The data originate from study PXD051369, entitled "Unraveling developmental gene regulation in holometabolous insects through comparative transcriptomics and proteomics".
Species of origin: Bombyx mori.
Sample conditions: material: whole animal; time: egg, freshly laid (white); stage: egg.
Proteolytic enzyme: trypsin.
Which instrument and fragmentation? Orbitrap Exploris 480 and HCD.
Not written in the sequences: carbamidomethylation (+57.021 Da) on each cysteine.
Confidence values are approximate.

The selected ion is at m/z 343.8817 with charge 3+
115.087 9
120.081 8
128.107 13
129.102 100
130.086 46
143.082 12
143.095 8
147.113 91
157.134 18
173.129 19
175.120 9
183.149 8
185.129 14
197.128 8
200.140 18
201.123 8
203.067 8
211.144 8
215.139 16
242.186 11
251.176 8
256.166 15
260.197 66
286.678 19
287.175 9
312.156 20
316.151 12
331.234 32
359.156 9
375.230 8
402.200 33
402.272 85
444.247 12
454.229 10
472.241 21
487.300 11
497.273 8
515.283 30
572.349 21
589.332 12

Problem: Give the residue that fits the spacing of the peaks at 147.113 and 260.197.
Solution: Taking the difference yields 113.084, in agreement with leucine or isoleucine (L/I), residue mass 113.084.

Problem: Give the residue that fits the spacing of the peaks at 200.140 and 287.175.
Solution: A gap of 87.035 fits serine (S), residue mass 87.032.

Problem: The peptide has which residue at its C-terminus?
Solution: Lysine [K].

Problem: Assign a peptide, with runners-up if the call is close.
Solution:
- AKSDLLAALK (very strong, 99%)

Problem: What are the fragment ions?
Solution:
147.113	y1
260.197	y2
331.234	y3
402.272	y4
200.140	b2
287.175	b3
402.200	b4
515.283	b5
129.102	y1-H2O
130.086	y1-NH3
242.186	y2-H2O
497.273	b5-H2O
115.087	int. AA-CO
143.082	int. AA
157.134	int. LA-CO
185.129	int. LA
203.067	int. SD
256.166	int. LAA
316.151	int. SDL
444.247	int. KSDL

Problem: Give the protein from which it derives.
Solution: Elongation factor 1-gamma (692391, A0A8R2DL95), residues 174 to 183; the same sequence is also encoded elsewhere (other genes: 1).

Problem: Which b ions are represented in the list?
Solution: b2, b3, b4 and b5.